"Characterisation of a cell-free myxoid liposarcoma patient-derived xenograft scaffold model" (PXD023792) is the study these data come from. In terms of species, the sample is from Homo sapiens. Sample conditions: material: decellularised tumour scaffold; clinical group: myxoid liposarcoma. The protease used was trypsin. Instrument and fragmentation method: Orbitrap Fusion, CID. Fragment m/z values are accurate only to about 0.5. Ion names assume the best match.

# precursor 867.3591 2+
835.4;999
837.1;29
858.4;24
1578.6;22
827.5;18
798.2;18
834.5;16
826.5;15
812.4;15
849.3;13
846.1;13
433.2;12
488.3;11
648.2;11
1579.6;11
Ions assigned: 433.2 (y2); 858.4 (prec-H2O^2)
Peptide: (tmt)-M(ox)C(mmts)C(mmts)C(mmts)TYNVGK(tmt) - about even
Measured neutral mass: 1732.704 Da